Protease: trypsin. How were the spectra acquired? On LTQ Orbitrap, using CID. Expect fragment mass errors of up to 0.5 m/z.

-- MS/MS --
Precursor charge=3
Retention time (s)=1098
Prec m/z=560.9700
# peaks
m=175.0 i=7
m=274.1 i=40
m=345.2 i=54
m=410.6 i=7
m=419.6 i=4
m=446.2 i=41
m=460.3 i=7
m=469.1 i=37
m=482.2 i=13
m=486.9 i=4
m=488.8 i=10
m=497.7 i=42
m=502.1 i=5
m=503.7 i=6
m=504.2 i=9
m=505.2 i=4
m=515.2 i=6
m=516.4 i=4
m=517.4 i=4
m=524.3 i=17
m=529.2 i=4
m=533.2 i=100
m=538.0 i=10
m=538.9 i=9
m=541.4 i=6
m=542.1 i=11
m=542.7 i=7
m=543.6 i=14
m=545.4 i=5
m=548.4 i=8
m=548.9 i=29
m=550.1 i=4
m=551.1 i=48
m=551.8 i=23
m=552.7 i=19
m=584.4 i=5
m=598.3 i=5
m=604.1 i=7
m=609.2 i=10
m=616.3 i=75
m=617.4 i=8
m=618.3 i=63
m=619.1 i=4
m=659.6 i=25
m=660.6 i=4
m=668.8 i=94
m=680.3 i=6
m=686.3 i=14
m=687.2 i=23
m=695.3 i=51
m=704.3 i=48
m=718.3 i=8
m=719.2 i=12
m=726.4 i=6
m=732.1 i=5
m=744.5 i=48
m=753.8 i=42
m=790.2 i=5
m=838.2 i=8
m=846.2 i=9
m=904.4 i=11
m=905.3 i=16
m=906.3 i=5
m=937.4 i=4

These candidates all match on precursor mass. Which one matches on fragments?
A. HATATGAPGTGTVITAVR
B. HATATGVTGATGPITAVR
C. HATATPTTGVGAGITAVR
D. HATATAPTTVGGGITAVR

Option C. b and y ions matched: 11 for A, 11 for B, 21 for C and 14 for D.

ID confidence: confident
Marked peaks: {"y1": 175.0, "y2": 274.1, "y3": 345.2, "b9(2+)": 419.6, "y4": 446.2, "b10(2+)": 469.1, "b5": 482.2, "b11-18(2+)": 488.8, "b11(2+)": 497.7, "b12-18(2+)": 524.3, "b12(2+)": 533.2, "y12-18(2+)": 542.7, "y12(2+)": 551.8, "y6-18": 598.3, "b14-18(2+)": 609.2, "y6": 616.3, "y6+i": 617.4, "b14(2+)": 618.3, "b15(2+)": 668.8, "b7": 680.3, "y15(2+)": 686.3, "y7": 687.2, "b16-18(2+)": 695.3, "b16(2+)": 704.3, "y8-18": 726.4, "y8": 744.5, "b17(2+)": 753.8, "b10": 937.4}